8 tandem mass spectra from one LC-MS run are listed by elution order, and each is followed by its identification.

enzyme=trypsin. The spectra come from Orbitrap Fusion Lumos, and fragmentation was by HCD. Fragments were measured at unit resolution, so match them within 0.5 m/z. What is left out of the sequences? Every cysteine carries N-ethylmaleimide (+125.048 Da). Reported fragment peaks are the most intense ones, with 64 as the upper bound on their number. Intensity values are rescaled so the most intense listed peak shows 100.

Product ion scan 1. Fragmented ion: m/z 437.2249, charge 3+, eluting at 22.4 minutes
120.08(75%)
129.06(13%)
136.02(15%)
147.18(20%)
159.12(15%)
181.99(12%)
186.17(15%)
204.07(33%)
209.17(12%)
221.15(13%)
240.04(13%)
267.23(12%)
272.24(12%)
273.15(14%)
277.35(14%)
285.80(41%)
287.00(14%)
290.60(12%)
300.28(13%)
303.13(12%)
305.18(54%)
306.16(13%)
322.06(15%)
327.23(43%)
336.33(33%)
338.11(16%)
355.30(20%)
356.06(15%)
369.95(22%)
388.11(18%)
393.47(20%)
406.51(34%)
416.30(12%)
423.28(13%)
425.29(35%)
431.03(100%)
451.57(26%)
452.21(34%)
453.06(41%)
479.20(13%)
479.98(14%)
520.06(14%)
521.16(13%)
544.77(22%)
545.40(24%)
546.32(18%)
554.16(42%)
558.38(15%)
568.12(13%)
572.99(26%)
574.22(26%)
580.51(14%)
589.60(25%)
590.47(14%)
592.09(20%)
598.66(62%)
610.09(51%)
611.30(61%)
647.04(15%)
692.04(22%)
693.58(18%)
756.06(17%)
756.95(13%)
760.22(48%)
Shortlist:
  LAHEFTGTFTGK isolated at M+1 - 99%
Share of listed intensity explained: 30%
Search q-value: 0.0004
Neutral mass: 1308.653 Da (M+1 peak)
Annotation: 147.18 -> y1 | 204.07 -> y2 | 305.18 -> y3 | 452.21 -> y4 | 277.35 -> y5²⁺ | 610.09 -> y6 | 598.66 -> y11²⁺ | 322.06 -> b3 | 129.06 -> y1-H2O | 431.03 -> precursor-H2O³⁺ | 120.08 -> imm. F

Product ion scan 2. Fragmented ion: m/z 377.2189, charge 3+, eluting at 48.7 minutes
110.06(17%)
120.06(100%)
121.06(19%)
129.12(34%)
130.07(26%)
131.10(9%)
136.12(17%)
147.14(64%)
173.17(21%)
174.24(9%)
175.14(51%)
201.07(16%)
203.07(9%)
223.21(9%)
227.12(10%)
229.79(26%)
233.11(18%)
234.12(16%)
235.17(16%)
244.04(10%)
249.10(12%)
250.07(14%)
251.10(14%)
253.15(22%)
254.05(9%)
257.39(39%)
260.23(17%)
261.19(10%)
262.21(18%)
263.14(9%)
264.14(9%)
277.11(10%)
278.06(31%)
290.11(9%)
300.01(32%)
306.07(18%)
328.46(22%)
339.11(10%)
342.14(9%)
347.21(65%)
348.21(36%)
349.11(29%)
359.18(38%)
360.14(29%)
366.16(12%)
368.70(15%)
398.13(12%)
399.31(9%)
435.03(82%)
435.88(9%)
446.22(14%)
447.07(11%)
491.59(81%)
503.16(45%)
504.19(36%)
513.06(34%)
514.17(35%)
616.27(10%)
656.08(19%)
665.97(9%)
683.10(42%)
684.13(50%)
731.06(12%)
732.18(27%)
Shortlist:
  FLHDLGVSIK isolated at M+1 - 99%
Share of listed intensity explained: 40%
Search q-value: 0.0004
Neutral mass: 1128.635 Da (M+1 peak)
Annotation: 147.14 -> y1 | 260.23 -> y2 | 347.21 -> y3 | 446.22 -> y4 | 503.16 -> y5 | 616.27 -> y6 | 366.16 -> y7²⁺ | 398.13 -> b3 | 513.06 -> b4 | 683.10 -> b6 | 342.14 -> b6²⁺ | 233.11 -> a2 | 435.03 -> b8²⁺ or y8²⁺ | 491.59 -> b9²⁺ or y9²⁺ | 110.06 -> imm. H | 120.06 -> imm. F

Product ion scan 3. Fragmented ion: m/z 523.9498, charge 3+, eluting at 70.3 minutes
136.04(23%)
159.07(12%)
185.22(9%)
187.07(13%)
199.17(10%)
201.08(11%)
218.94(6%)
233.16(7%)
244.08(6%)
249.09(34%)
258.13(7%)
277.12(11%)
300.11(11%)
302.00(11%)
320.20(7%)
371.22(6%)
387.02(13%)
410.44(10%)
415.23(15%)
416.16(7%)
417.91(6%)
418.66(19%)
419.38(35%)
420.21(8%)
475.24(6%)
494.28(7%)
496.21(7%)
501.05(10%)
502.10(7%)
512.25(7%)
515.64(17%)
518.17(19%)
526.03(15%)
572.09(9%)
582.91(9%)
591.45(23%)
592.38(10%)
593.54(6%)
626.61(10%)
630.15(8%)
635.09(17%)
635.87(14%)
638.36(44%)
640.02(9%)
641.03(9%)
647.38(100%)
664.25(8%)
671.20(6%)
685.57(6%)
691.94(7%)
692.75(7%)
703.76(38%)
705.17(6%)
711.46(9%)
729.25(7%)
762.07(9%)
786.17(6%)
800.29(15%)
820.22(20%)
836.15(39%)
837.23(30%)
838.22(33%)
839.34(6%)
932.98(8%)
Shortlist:
  DALSMTIPVGTGIHR isolated at M+2 - 99%
Share of listed intensity explained: 23%
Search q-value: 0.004
Neutral mass: 1568.828 Da (M+2 peak)
Annotation: 836.15 -> y8 | 418.66 -> y8²⁺ | 475.24 -> y9²⁺ | 526.03 -> y10²⁺ | 591.45 -> y11²⁺ | 635.09 -> y12²⁺ | 187.07 -> b2 | 300.11 -> b3 | 387.02 -> b4 | 518.17 -> b5 | 415.23 -> b8²⁺ | 572.09 -> b12²⁺ | 159.07 -> a2

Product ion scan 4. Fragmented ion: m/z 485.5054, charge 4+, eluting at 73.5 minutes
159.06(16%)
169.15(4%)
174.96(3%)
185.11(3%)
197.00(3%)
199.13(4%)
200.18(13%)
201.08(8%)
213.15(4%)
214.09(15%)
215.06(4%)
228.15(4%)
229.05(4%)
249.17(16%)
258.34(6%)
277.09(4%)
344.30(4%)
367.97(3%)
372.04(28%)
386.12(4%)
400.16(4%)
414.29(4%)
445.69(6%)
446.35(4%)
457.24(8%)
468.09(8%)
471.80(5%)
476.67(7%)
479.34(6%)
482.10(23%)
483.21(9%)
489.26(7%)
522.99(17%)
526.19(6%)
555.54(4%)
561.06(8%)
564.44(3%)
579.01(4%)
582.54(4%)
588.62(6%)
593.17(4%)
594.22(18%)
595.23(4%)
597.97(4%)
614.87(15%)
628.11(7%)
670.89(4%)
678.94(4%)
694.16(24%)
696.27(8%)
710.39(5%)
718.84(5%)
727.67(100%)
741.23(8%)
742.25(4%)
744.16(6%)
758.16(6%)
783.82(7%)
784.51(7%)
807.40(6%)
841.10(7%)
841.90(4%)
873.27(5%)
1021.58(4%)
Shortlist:
  SAVNIPQHAFDYLGIHR isolated at M+1 - 99%
Share of listed intensity explained: 49%
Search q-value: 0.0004
Neutral mass: 1937.992 Da (M+1 peak)
Annotation: 174.96 -> y1 | 482.10 -> y4 | 614.87 -> y10²⁺ | 678.94 -> y11²⁺ | 727.67 -> y12²⁺ | 783.82 -> y13²⁺ | 522.99 -> y13³⁺ | 841.10 -> y14²⁺ | 561.06 -> y14³⁺ | 594.22 -> y15³⁺ | 159.06 -> b2 | 372.04 -> b4 | 710.39 -> b7 | 468.09 -> b5-NH3 | 457.24 -> a5 | 483.21 -> y4+i

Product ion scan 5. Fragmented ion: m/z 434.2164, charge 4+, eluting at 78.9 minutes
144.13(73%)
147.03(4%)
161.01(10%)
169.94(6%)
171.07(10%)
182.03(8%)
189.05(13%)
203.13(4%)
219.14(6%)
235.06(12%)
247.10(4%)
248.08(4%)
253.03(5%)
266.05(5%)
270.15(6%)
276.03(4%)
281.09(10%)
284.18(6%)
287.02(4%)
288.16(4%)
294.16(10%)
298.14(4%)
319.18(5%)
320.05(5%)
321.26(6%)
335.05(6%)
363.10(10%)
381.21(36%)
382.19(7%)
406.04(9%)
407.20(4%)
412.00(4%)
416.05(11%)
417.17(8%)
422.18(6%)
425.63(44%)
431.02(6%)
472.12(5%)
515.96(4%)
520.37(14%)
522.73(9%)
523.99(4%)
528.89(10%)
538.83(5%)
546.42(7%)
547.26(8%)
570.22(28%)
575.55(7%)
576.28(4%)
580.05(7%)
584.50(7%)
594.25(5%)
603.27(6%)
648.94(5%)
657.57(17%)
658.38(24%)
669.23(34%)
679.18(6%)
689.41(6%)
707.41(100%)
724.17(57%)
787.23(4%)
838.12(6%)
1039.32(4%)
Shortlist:
  MGMVFQHFNLFPHK isolated at M+1 - 99%
Share of listed intensity explained: 31%
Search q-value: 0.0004
Neutral mass: 1732.836 Da (M+1 peak)
Annotation: 147.03 -> y1 | 284.18 -> y2 | 381.21 -> y3 | 520.37 -> y8²⁺ | 584.50 -> y9²⁺ | 707.41 -> y11²⁺ | 189.05 -> b2 | 320.05 -> b3 | 416.05 -> b7²⁺ | 603.27 -> b10²⁺ | 363.10 -> y3-H2O | 171.07 -> b2-H2O | 161.01 -> a2 | 382.19 -> y3+i

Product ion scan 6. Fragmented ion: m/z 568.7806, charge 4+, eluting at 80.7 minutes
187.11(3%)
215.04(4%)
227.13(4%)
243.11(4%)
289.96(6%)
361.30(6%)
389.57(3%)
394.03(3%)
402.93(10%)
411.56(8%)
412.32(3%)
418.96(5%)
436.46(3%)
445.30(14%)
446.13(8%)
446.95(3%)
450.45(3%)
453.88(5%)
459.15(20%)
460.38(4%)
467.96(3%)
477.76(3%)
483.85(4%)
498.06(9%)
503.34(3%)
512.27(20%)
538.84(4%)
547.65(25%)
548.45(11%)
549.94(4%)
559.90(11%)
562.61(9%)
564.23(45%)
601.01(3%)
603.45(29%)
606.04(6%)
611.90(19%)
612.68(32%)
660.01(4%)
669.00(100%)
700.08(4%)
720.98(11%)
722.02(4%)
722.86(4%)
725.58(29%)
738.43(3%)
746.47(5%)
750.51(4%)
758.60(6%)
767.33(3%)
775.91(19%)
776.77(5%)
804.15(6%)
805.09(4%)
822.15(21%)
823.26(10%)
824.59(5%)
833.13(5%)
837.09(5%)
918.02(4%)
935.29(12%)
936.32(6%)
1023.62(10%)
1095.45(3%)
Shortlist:
  SRTNFDTLLEAGCHFGHLK isolated at M+1 - 99%
Share of listed intensity explained: 64%
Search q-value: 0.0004
Neutral mass: 2271.093 Da (M+1 peak)
Annotation: 738.43 -> y6 | 1023.62 -> y8 | 512.27 -> y8²⁺ | 547.65 -> y9²⁺ | 612.68 -> y10²⁺ | 669.00 -> y11²⁺ | 725.58 -> y12²⁺ | 775.91 -> y13²⁺ | 459.15 -> b4 | 606.04 -> b5 | 720.98 -> b6 | 822.15 -> b7 | 935.29 -> b8 | 804.15 -> b7-H2O | 603.45 -> y10-H2O²⁺ or y10-NH3²⁺ | 564.23 -> precursor-H2O⁴⁺ | 722.02 -> b6+i | 805.09 -> b7-H2O+i | 823.26 -> b7+i | 936.32 -> b8+i

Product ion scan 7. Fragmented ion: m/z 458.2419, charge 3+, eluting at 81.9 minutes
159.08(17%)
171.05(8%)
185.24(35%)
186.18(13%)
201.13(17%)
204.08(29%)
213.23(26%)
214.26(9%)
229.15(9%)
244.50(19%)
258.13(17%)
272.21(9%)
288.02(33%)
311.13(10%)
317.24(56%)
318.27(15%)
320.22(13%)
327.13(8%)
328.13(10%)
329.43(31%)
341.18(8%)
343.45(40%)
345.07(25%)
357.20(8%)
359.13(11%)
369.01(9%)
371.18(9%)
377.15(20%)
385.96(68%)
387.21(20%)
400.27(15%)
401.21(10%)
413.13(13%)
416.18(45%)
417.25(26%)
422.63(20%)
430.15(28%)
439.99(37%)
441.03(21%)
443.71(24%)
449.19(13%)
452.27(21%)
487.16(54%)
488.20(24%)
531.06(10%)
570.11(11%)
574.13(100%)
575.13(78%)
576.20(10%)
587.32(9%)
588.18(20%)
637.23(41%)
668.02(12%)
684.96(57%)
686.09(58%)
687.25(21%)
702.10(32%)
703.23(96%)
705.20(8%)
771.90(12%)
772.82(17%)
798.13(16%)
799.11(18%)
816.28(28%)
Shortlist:
  GPHMFDISAVLGK isolated at M+1 - 99%
Share of listed intensity explained: 29%
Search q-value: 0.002
Neutral mass: 1371.704 Da (M+1 peak)
Annotation: 204.08 -> y2 | 317.24 -> y3 | 416.18 -> y4 | 487.16 -> y5 | 574.13 -> y6 | 288.02 -> y6²⁺ | 570.11 -> b5 | 684.96 -> b6 | 343.45 -> b6²⁺ | 798.13 -> b7 | 488.20 -> y5+i

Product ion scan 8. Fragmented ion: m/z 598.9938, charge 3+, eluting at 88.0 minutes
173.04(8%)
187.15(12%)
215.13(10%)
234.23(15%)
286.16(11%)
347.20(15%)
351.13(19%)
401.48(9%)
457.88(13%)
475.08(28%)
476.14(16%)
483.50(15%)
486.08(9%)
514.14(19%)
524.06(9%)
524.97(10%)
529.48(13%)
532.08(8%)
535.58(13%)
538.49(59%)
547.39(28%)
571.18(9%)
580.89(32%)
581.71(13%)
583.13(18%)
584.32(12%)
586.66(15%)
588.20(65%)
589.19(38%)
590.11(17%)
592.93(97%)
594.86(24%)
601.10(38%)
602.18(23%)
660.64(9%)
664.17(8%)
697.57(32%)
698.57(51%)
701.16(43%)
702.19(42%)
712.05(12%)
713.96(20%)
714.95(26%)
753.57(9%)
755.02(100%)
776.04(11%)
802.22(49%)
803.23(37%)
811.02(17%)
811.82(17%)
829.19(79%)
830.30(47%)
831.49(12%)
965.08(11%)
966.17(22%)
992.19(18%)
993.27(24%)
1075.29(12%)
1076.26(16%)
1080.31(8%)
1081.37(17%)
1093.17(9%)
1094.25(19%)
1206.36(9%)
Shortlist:
  RDLESLDYTIIQLSK isolated at M+1 - 99%
Share of listed intensity explained: 34%
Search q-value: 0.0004
Neutral mass: 1793.960 Da (M+1 peak)
Annotation: 475.08 -> y4 | 588.20 -> y5 | 701.16 -> y6 | 351.13 -> y6²⁺ | 802.22 -> y7 | 401.48 -> y7²⁺ | 1080.31 -> y9 | 514.14 -> b4 | 601.10 -> b5 | 829.19 -> b7 | 992.19 -> b8 | 547.39 -> b9²⁺ | 1206.36 -> b10 | 660.64 -> b11²⁺ | 571.18 -> y5-NH3 | 583.13 -> b5-H2O | 1075.29 -> b9-H2O | 486.08 -> a4 | 830.30 -> b7+i